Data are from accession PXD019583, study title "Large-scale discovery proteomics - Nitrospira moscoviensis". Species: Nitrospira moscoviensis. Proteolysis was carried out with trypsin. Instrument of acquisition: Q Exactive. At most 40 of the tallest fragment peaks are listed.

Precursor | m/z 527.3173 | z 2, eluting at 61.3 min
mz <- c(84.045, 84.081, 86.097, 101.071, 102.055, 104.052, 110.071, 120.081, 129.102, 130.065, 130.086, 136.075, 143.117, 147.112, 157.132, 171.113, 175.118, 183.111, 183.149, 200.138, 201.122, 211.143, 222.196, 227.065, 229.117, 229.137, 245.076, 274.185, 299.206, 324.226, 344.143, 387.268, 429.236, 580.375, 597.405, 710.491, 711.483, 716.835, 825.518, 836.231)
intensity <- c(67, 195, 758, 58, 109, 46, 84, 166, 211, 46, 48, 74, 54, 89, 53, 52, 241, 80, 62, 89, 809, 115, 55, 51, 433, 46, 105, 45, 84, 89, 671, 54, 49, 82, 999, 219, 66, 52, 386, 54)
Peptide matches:
1. VEDIPLLVR (0.99)
PTMs: none | Formula: C48H84N12O14 | Intensity explained: 76% | Bond coverage: 6 of 8 | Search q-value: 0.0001 | Protein: HyfR-type DNA-binding transcriptional activator (Modular protein) (NITMOv2_0435, A0A0K2G7B6) | Position in protein: 738-746 | Taxon: Nitrospira moscoviensis | Order not shown by the fragments: V1-E2, P5-L6
Ions assigned: 84.045: imm. E-H2O | 86.097: imm. L/I | 102.055: imm. E | 175.118: y1 | 183.149: internal IP-CO | 201.122: a2 | 211.143: internal IP | 227.065: internal ED-H2O | 229.117: b2 | 245.076: internal ED | 274.185: y2 | 299.206: y5(2+) | 324.226: internal IPL | 344.143: b3 | 387.268: y3 | 580.375: y5-NH3 | 597.405: y5 | 710.491: y6 | 825.518: y7